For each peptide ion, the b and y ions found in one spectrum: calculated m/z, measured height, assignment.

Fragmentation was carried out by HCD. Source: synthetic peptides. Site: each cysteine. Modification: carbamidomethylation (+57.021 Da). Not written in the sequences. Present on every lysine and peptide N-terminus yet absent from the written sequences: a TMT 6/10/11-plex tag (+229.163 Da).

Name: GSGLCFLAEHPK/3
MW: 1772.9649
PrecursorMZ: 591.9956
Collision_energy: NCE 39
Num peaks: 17
237.1679 4 y2 2+
305.6974 9 y3 2+
374.2237 1 b2
376.2757 15 y1
405.7372 2 y5 2+
431.2452 6 b3
473.3285 100 y2
544.3292 13 b4
610.3874 5 y3
651.3291 1 b10 2+
704.3599 19 b5
739.4300 2 y4
810.4671 5 y5
851.4283 17 b6
964.5123 6 b7
1035.5494 6 b8
1164.5920 8 b9

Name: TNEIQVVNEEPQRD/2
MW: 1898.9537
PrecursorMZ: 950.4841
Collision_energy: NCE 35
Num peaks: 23
290.1459 7 y2
331.2179 33 b1
418.2045 3 y3
445.2608 20 b2
515.2573 100 y4
574.3034 79 b3
644.2998 35 y5
687.3875 44 b4
773.3424 8 y6
815.4460 70 b5
883.9653 18 b13 2+
887.3854 21 y7
914.5145 49 b6
986.4537 22 y8
1013.5829 28 b7
1085.5222 15 y9
1127.6259 10 b8
1213.5808 25 y10
1256.6685 16 b9
1326.6648 18 y11
1385.7109 19 b10
1455.7074 7 y12
1569.7504 9 y13

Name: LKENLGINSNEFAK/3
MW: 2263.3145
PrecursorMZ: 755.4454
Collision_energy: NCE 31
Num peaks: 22
343.2543 13 b1
376.2757 58 y1
415.2810 19 b3 2+
447.3128 74 y2
472.3025 29 b4 2+
528.8445 29 b5 2+
557.3552 81 b6 2+
594.3813 100 y3
613.8973 68 b7 2+
670.9188 81 b8 2+
714.4348 42 b9 2+
723.4238 42 y4
771.4562 29 b10 2+
835.9775 39 b11 2+
837.4668 52 y5
924.4988 48 y6
943.5977 10 b4
945.0303 13 b13 2+
1038.5417 52 y7
1113.7032 13 b6
1208.6472 23 y9
1226.7872 13 b7